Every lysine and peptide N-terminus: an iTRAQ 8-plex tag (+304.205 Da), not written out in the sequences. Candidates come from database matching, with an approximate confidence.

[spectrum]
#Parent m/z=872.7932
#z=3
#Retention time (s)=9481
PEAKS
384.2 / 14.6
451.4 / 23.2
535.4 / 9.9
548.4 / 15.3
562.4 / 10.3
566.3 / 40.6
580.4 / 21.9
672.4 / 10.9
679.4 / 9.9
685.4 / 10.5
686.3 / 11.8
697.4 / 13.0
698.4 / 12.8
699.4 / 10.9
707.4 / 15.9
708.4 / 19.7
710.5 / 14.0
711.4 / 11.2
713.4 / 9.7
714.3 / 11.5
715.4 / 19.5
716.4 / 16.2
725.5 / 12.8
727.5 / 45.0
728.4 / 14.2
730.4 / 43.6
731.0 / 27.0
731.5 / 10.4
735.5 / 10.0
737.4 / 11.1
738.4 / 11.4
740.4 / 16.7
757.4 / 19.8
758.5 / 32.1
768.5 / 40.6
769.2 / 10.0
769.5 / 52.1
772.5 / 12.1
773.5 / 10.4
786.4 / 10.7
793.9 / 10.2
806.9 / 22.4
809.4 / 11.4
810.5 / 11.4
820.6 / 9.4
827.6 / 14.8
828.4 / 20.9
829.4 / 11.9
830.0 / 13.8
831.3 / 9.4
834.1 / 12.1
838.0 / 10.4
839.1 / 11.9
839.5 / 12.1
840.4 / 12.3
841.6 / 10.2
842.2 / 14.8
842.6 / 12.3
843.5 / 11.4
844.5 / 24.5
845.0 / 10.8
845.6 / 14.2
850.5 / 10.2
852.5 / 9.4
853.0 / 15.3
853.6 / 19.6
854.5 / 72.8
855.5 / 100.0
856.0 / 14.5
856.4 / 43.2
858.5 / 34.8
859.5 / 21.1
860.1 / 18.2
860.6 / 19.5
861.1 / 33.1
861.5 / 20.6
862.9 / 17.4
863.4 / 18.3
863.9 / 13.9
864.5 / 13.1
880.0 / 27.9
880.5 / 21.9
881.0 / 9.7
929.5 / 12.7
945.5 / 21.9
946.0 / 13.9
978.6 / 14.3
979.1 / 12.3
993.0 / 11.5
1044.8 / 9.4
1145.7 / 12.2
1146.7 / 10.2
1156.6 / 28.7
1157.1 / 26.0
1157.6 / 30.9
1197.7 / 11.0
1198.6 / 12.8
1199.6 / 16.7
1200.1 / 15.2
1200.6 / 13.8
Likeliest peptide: NLDQEQLSQVLDAMFEK, fairly confident
Modified residues: only the fixed ones
Cleavages seen: 7 of 16
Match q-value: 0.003
Source protein: cAMP-dependent protein kinase type II-alpha regulatory subunit (Prkar2a, P12368)
Taxon: Rattus norvegicus
Explained peaks: 451.4 y1; 562.4 y2-H2O; 580.4 y2; 727.5 y3; 728.4 y3 13C; 730.4 b10++; 757.4 b4-H2O; 840.4 y4-H2O; 844.5 b12++; 858.5 y4; 859.5 y4 13C; 880.0 b13++; 929.5 y5; 945.5 b14++; 1145.7 b7; 1146.7 b7 13C; 1157.6 y7

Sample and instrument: The sample material stems from Rattus norvegicus. Anti-Flag magnetic bead IP, acidic elution, trypsin digestion, iTRAQ 6-plex labelling, pooled, C18 desalting and high-pH reversed-phase fractionation; nano-LC C18 on Orbitrap Fusion with SPS-MS3 quantification. Recorded for this sample: strain: Sprague Dawley; material: primary neonatal cardiomyocytes; treatment: anti-Flag immunoprecipitation; medium: DMEM/F12 with 10% fetal bovine serum; mixed conditions: 3 Flag-MEF2A transfected and 3 non-transfected control IPs. Proteins were proteolysed with trypsin. Run on Orbitrap Fusion, fragmented with CID. Fragment m/z values are accurate only to about 0.5.